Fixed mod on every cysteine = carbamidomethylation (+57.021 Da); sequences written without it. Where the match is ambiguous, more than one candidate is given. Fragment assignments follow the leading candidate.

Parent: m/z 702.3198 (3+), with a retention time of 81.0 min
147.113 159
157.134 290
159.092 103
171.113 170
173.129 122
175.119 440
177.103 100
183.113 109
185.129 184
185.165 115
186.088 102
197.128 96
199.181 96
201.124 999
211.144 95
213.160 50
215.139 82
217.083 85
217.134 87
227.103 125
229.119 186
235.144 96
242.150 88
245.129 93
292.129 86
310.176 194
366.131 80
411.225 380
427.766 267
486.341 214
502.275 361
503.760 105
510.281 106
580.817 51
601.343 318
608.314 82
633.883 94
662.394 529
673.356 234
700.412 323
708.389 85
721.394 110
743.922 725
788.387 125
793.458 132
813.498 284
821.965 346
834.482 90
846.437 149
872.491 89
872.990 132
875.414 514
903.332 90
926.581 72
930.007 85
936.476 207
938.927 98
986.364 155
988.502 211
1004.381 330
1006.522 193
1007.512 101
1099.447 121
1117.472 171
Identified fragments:
m/z 147.11: y1
m/z 310.18: y2
m/z 411.23: y3
m/z 673.36: y5
m/z 788.39: y6
m/z 875.41: y7
m/z 988.50: y8
m/z 938.93: y15 2+
m/z 229.12: b2
m/z 903.33: b7
m/z 1004.38: b8
m/z 1117.47: b9
m/z 986.36: b8-H2O
m/z 1099.45: b9-H2O
m/z 201.12: a2
m/z 366.13: int SDY
Top hit: DLCFDHDTILSDYVTYK
Probability: 99%
Error: -4.0 ppm; Share of listed intensity explained: 33%; Taxon: Myxococcus xanthus; Measured neutral mass: 2103.938 Da; Residues the ladder does not order: D1-L2, C3-D7, Y13-V14
Further peaks fit a co-eluting peptide: AQHTGLLLGTGQLLVVGGVNR (3+), giving y1 175.12, y5 502.28, y6 601.34, b6 608.31, y7 700.41, y8 813.50, b8 834.48, y9 926.58

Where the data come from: The origin of the sample is Myxococcus xanthus DK 1622. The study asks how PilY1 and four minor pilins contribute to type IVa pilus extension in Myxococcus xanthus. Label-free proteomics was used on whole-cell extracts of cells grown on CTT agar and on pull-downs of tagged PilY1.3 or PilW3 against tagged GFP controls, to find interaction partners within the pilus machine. Experimental condition: strain: DK1622 derivative. The digestion used trypsin. For these measurements the instrument was Q Exactive.